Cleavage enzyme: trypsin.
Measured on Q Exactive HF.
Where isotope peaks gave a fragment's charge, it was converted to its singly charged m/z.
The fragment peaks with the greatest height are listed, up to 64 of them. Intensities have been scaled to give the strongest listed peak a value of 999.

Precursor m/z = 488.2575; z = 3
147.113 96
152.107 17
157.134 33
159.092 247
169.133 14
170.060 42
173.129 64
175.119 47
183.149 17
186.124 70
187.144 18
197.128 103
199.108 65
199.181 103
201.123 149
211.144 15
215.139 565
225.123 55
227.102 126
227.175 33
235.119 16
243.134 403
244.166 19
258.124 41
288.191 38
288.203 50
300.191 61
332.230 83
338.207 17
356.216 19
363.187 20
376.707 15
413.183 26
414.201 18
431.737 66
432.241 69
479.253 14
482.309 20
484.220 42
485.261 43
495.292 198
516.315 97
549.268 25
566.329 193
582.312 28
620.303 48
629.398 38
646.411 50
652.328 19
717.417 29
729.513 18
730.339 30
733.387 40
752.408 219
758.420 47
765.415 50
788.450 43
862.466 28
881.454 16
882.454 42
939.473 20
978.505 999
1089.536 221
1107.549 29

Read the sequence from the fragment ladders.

Precursor neutral mass is 1461.751 Da (m/z 488.2575, charge state 3+).

In the y series, reading runs from the C-terminus and begins at water plus a proton (19.018):
y1 147.113: +128.095 = K
y3 332.230: +185.117 = a gap that could be G + K
y4 495.292: +163.062 = Y
y5 566.329: +71.037 = A
y6 752.408: +186.079 = W
y7 881.454: +129.046 = E
y8 978.505: +97.051 = P
y9 1107.549: +129.044 = E
From the last y ion to the whole peptide (MH+): 355.21 = unidentified residues

Start at 1.007 (a proton) and follow the b series from the N-terminus:
b2 243.134: +242.127 = a gap that could be E + L/I, or K + N
b3 356.216: +113.082 = L/I
b4 485.261: +129.045 = E
b5 582.312: +97.051 = P

Together the steps give [242.127 Da]LEPEWAY[185.117 Da]K, with each open stretch written as its mass. L = Leu or Ile.

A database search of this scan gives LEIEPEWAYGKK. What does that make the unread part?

242.127 Da is LE, whose residues add up to 242.127.
185.117 Da is GK, whose residues add up to 185.116.
Calculated mass 1461.750 Da; observed 1461.751 Da.

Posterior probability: 99%
Peak annotations: 147.113 y(1), 159.092 imm W, 186.124 internal-GK, 199.108 internal-EP-CO, 215.139 a(2), 225.123 b(2)-H2O, 227.102 internal-EP, 243.134 b(2), 258.124 internal-WA, 332.230 y(3), 338.207 b(3)-H2O, 356.216 b(3), 376.707 y(6)^2+, 413.183 internal-PEW, 484.220 internal-PEWA, 485.261 b(4), 495.292 y(4), 566.329 y(5), 582.312 b(5), 752.408 y(6), 881.454 y(7), 978.505 y(8), 1089.536 y(9)-H2O, 1107.549 y(9)